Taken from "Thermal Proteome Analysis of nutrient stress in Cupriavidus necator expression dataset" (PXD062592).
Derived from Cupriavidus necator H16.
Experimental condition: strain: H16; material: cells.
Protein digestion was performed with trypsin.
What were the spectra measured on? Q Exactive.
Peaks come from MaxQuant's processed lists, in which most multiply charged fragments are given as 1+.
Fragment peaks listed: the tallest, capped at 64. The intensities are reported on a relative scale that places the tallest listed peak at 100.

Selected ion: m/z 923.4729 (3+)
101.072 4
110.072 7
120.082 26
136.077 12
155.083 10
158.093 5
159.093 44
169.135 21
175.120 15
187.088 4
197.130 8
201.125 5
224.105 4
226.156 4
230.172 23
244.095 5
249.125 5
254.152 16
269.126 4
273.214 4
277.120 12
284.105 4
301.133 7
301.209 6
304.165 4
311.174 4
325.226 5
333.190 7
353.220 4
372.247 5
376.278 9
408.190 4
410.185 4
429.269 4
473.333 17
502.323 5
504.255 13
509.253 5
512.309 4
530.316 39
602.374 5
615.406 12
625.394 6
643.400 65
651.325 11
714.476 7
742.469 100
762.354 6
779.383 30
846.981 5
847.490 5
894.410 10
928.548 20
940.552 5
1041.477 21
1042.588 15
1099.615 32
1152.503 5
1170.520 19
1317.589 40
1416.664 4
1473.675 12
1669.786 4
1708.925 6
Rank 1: [TMT6plex]-AAGTIVWNGPVGVFEFDQFGNGTR, probability 99%
Mods: a TMT 6/10/11-plex tag on the N-terminus; Formula: C124[13C]4H187N32[15N]O36; Precursor error: +1.7 ppm; Bonds covered: 20 of 23; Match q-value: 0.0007; Precursor neutral mass: 2767.397 Da
Marked peaks: 175.120 y1 | 333.190 y3 | 504.255 y5 | 651.325 y6 | 779.383 y7 | 894.410 y8 | 1041.477 y9 | 1170.520 y10 | 1317.589 y11 | 1416.664 y12 | 1473.675 y13 | 1669.786 y15 | 301.209 b1 | 372.247 b2 | 429.269 b3 | 530.316 b4 | 643.400 b5 | 742.469 b6 | 928.548 b7 | 1042.588 b8 | 1099.615 b9 | 158.093 y1-17 | 762.354 y7-17 | 1152.503 y10-18 | 512.309 b4-18 | 625.394 b5-18 | 273.214 a1 | 502.323 a4 | 615.406 a5 | 714.476 a6 | 155.083 GP internal | 169.135 PV-28 internal | 197.130 PV internal | 244.095 DQ internal | 249.125 FE-28 internal | 254.152 GPV internal | 269.126 NGP internal | 277.120 FE internal | 301.133 WN internal | 304.165 GVF internal | 311.174 GPVG internal | 353.220 PVGV internal | 101.072 imm(Q) | 120.082 imm(F) | 159.093 imm(W) | 230.172 intact tag